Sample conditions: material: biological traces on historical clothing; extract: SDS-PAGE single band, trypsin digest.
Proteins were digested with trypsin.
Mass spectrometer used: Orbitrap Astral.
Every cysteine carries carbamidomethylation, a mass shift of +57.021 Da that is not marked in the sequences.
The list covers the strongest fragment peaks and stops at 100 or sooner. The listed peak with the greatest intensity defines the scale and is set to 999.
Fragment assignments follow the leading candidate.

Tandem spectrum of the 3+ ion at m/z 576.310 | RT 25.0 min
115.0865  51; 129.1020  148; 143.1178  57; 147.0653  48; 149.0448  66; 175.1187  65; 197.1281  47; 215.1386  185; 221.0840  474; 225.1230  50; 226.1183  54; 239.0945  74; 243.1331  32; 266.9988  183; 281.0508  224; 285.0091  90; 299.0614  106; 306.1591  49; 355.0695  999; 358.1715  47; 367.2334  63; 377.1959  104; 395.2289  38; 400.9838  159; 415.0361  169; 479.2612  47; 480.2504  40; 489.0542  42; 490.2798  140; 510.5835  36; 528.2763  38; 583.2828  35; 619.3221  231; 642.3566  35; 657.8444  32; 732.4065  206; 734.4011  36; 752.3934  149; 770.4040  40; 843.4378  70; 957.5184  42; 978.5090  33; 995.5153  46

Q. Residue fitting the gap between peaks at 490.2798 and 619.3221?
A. The observed gap, 129.0423, agrees with the residue mass of glutamate (E), 129.0426.

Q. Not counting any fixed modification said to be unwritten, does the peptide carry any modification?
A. Negative.

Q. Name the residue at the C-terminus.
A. Arginine [R].

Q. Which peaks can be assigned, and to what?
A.
y1 175.1187
y2 306.1591
y3 377.1959
y4 490.2798
y5 619.3221
y6 732.4065
y8 957.5184
y8²⁺ 479.2612
y11²⁺ 657.8444
b2 243.1331
b7 770.4040
b9 995.5153
y7-NH3 843.4378
b2-H2O 225.1230
b4-H2O 395.2289
b7-H2O 752.3934
a2 215.1386
int. KND 358.1715

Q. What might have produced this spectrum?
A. ELGIKNDPQLELAMR - 0.99

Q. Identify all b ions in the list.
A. b2, b7 and b9.

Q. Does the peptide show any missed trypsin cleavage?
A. n = 1; after K5.

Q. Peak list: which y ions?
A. y1, y2, y3, y4, y5, y6, y8 and y11.

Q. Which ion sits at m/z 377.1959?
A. m/z 377.1959 corresponds to y3, i.e. the last 3 residues (AMR), charge 1+.